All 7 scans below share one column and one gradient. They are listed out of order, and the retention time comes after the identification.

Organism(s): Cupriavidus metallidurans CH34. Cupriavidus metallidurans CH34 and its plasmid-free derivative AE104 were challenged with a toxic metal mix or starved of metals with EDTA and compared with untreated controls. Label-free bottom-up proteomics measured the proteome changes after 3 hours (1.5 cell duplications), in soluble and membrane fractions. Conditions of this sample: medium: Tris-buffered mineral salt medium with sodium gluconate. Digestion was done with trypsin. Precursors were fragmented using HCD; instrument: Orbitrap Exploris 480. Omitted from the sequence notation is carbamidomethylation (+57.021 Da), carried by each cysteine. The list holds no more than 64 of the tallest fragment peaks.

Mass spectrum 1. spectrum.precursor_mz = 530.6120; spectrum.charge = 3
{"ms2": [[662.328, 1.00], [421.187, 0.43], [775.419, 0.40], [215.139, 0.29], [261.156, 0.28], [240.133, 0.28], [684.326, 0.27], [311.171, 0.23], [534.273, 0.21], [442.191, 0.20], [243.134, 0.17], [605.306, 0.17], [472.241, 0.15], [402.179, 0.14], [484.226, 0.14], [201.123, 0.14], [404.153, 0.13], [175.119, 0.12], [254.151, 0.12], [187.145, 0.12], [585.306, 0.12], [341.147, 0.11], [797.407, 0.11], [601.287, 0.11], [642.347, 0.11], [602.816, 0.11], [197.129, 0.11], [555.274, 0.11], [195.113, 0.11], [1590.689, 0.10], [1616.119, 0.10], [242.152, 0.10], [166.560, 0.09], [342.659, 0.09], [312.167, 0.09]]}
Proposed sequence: LESAAETLLGALCNK (prob. 99%)
Interpreted peaks:
261.16 → y2
421.19 → y3
534.27 → y4
605.31 → y5
662.33 → y6
775.42 → y7
243.13 → b2
472.24 → b5
601.29 → b6
404.15 → y3-NH3
684.33 → b7-H2O
797.41 → b8-H2O
215.14 → a2
242.15 → int. LGA
402.18 → int. GALC
RT (min): 118.1

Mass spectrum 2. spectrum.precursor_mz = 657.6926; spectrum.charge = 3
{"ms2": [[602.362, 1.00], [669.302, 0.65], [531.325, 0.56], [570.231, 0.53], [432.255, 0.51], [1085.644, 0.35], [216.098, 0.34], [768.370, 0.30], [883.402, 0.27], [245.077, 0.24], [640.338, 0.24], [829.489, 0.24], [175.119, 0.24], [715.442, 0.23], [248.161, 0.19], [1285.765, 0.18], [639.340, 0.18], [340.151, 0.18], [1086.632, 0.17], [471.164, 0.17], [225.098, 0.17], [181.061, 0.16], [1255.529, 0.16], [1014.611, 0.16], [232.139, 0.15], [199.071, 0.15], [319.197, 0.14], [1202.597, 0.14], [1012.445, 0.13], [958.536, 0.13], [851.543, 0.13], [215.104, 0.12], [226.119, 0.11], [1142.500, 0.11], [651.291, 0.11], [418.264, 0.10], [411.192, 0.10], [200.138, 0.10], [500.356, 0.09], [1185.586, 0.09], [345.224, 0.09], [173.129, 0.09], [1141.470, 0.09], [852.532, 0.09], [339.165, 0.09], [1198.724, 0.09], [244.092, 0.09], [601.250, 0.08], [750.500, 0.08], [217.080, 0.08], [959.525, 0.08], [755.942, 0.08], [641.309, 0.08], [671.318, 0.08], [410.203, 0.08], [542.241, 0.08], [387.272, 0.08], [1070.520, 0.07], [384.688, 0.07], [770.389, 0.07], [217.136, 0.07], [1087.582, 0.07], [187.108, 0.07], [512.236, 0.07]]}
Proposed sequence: SQSTGPQSLAYTHLIVIR (prob. 99%)
Interpreted peaks:
175.12 → y1
387.27 → y3
500.36 → y4
750.50 → y6
851.54 → y7
1014.61 → y8
1085.64 → y9
1198.72 → y10
1285.77 → y11
755.94 → y13²⁺
216.10 → b2
199.07 → b2-NH3
Another precursor seems to contribute: HSMDVVVDEENLAVSIGR, charge 3, m/z 657.33; its peaks: b2 225.10, y2 232.14, y3 345.22, y4 432.26, b4 471.16, y5 531.33, b5 570.23, y6 602.36, b6 669.30, y7 715.44, b7 768.37, y8 829.49, b8 883.40, y9 958.54, b9 1012.45, y10 1087.58, y11 1202.60, b11 1255.53
RT (min): 96.9

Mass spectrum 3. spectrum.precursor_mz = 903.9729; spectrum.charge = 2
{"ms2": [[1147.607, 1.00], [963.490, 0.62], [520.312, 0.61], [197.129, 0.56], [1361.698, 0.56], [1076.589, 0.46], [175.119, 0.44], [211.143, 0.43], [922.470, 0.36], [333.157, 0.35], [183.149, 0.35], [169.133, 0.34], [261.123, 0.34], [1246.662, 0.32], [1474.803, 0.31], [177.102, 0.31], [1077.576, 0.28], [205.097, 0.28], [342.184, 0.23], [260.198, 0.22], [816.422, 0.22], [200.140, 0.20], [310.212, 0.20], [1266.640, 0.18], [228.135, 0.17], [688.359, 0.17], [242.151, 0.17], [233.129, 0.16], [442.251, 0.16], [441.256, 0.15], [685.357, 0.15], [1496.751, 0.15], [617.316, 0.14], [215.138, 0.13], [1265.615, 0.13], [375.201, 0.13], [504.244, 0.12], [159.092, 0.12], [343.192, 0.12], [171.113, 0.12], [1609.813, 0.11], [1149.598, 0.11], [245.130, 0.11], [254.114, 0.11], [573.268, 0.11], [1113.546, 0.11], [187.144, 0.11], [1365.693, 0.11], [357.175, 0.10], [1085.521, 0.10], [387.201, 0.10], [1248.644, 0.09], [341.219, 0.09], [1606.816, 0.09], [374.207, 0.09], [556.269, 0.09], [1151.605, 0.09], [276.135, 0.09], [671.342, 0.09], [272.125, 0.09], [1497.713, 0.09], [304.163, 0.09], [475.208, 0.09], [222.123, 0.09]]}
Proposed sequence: GFQLDVALFQALEAER (prob. 99%)
Interpreted peaks:
175.12 → y1
304.16 → y2
375.20 → y3
504.24 → y4
617.32 → y5
688.36 → y6
816.42 → y7
963.49 → y8
1076.59 → y9
1147.61 → y10
1246.66 → y11
1361.70 → y12
1474.80 → y13
205.10 → b2
333.16 → b3
671.34 → y6-NH3
177.10 → a2
171.11 → int. VA
242.15 → int. QL
276.14 → int. FQ
357.18 → int. QLD
RT (min): 155.2

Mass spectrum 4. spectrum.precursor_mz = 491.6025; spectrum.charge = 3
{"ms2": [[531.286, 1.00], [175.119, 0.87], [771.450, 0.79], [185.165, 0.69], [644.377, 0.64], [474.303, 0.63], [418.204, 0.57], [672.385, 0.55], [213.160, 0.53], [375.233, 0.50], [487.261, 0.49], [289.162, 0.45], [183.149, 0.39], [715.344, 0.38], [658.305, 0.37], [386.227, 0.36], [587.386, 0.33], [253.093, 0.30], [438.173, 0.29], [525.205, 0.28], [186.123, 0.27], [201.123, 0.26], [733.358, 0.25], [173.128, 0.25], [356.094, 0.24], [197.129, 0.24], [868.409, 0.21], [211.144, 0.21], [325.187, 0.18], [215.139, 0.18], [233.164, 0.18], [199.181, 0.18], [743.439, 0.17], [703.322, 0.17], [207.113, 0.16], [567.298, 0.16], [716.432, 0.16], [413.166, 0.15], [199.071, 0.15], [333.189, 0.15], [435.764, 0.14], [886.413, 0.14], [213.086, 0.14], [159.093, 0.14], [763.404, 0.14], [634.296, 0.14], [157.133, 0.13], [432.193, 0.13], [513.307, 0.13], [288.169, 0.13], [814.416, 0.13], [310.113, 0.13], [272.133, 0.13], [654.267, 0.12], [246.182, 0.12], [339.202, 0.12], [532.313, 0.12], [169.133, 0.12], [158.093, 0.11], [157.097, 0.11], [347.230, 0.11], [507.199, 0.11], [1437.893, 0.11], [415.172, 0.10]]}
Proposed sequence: KLEDGDVEIVTVR (prob. 99%)
Interpreted peaks:
175.12 → y1
375.23 → y3
474.30 → y4
587.39 → y5
716.43 → y6
658.31 → b6
886.41 → b8
158.09 → y1-NH3
868.41 → b8-H2O
RT (min): 61.4

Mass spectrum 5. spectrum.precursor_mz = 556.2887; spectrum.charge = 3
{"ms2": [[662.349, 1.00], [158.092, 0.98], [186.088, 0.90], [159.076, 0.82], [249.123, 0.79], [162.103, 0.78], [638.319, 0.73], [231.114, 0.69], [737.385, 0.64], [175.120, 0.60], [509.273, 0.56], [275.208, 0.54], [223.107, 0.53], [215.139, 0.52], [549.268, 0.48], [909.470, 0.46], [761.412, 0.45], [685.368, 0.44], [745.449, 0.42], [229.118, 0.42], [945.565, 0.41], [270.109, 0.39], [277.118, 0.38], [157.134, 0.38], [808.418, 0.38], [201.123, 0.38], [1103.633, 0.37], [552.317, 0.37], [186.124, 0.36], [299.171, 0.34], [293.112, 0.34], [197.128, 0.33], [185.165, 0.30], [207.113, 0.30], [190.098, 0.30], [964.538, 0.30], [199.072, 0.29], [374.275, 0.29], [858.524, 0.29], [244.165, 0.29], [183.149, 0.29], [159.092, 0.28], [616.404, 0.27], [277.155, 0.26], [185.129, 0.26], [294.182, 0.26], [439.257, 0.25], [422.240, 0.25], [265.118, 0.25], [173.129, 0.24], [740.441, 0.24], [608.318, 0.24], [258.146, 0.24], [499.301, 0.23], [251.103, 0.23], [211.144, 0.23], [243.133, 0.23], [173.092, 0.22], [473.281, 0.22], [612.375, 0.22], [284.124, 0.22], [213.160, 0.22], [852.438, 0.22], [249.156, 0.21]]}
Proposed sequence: GTEFESASLEEIVKK (prob. 99%)
Interpreted peaks:
275.21 → y2
374.28 → y3
616.40 → y5
745.45 → y6
858.52 → y7
945.57 → y8
473.28 → y8²⁺
1103.63 → y10
552.32 → y10²⁺
159.08 → b2
608.32 → y11-NH3²⁺
270.11 → b3-H2O
RT (min): 86.0

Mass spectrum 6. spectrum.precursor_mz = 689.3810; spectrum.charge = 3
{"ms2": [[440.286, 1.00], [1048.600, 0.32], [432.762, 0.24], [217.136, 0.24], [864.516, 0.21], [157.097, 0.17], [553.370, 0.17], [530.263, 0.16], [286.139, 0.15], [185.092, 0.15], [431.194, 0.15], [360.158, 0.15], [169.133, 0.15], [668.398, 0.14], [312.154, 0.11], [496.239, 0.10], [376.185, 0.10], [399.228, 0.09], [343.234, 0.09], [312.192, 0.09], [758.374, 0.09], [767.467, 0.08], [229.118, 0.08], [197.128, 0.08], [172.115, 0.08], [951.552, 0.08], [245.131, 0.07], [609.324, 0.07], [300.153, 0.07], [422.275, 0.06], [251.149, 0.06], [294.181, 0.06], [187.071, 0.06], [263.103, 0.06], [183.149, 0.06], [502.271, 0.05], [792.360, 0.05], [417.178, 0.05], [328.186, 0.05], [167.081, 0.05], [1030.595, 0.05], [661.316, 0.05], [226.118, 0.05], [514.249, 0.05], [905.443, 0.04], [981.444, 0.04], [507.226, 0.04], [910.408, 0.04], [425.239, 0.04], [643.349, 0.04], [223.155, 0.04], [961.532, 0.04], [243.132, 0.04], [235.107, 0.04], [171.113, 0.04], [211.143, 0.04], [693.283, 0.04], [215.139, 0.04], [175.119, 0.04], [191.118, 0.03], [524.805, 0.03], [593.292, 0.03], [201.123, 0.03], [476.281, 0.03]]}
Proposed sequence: MLDAVIDFLPSPVDIPPVK (prob. 99%)
Interpreted peaks:
343.23 → y3
440.29 → y4
553.37 → y5
668.40 → y6
767.47 → y7
864.52 → y8
432.76 → y8²⁺
951.55 → y9
476.28 → y9²⁺
1048.60 → y10
524.81 → y10²⁺
245.13 → b2
360.16 → b3
431.19 → b4
530.26 → b5
643.35 → b6
758.37 → b7
905.44 → b8
422.28 → y4-H2O
1030.60 → y10-H2O
217.14 → a2
502.27 → a5
157.10 → int. PS-CO
167.08 → int. PS-H2O
169.13 → int. PV-CO
171.11 → int. AV
183.15 → int. LP-CO
185.09 → int. PS
187.07 → int. DA
197.13 → int. PV
201.12 → int. LD-CO
211.14 → int. LP
229.12 → int. LD
235.11 → int. DF-CO
263.10 → int. DF
286.14 → int. DAV
294.18 → int. PPV
300.15 → int. LDA
312.15 → int. PVD
328.19 → int. VID
376.19 → int. IDF
425.24 → int. PVDI
496.24 → int. PSPVD
609.32 → int. PSPVDI
RT (min): 162.9

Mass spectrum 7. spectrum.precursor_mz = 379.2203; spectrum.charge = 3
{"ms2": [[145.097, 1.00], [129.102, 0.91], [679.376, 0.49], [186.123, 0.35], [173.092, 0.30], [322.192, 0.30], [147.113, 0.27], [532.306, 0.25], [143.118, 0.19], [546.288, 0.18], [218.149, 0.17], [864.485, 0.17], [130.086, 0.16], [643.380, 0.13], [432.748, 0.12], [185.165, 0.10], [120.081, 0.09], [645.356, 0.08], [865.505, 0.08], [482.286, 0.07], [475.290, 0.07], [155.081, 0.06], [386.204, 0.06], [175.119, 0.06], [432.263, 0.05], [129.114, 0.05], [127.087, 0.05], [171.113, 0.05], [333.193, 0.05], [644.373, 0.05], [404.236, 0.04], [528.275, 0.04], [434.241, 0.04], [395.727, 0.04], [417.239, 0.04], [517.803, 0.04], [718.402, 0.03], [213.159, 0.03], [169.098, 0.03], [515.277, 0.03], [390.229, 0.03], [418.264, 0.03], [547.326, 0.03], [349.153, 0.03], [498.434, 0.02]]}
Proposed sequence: TAVGKFGGSLAK (prob. 99%)
Interpreted peaks:
147.11 → y1
218.15 → y2
418.26 → y4
475.29 → y5
532.31 → y6
679.38 → y7
404.24 → y8²⁺
864.49 → y9
432.75 → y9²⁺
482.29 → y10²⁺
517.80 → y11²⁺
173.09 → b2
718.40 → b8
129.10 → y1-H2O
130.09 → y1-NH3
515.28 → y6-NH3
395.73 → y8-NH3²⁺
155.08 → b2-H2O
145.10 → a2
143.12 → int. AV-CO
171.11 → int. AV
186.12 → int. GK
333.19 → int. GKF
432.26 → int. VGKF
120.08 → F immonium
RT (min): 35.2